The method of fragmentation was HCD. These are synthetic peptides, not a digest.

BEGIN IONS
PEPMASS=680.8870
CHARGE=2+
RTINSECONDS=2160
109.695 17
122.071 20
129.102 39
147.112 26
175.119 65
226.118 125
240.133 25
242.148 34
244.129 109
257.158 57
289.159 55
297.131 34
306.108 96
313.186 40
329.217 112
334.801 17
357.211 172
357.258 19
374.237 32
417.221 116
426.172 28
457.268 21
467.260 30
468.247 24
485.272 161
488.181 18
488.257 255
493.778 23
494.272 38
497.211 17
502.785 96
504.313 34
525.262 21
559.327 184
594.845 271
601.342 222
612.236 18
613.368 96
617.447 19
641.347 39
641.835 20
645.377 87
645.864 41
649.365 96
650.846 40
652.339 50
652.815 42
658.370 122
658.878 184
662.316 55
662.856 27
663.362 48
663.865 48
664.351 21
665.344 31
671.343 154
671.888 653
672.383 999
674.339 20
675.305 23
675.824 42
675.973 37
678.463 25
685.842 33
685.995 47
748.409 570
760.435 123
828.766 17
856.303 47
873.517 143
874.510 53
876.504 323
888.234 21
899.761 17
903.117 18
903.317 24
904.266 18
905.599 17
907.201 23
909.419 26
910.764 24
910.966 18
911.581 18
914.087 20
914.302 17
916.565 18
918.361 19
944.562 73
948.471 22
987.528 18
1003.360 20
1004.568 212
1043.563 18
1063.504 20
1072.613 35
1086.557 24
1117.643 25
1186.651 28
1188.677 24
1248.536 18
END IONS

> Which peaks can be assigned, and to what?
- y1+ +R, 175.119
- y2+ +N, 289.159
- y3+ +Q, 417.221
- y4+ +A, 488.257
- y5+ +L, 601.342
- y6+ +F, 748.409
- y7+ +K, 876.504
- y8+ +Q, 1004.568
- y8++, 502.785
- y9+ +L, 1117.643
- y9++, 559.327
- y10+ +A, 1188.677
- y10++, 594.845
- y11++ +T, 645.377
- b3+ +ATA, 244.129
- b4+ +L, 357.211
- b5+ +Q, 485.272
- b6+ +K, 613.368
- b7+ +F, 760.435
- b8+ +L, 873.517
- b9+ +A, 944.562
- b10+ +Q, 1072.613
- b11+ +N, 1186.651
- y8-NH3+, 987.528
- y8-NH3++, 494.272
- b3-H2O+, 226.118
- b5-H2O+, 467.260
- b5-NH3+, 468.247
- a4+, 329.217
- a9+, 916.565
- precursor-H2O++, 671.888
- precursor-NH3++, 672.383
- int LQ, 242.148
- int QK, 257.158
- int ALQ, 313.186

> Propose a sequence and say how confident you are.
ATALQKFLAQNR
Confidence: 99%

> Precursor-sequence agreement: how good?
The m/z should be 680.8884 in theory, so the error is -2.1 ppm.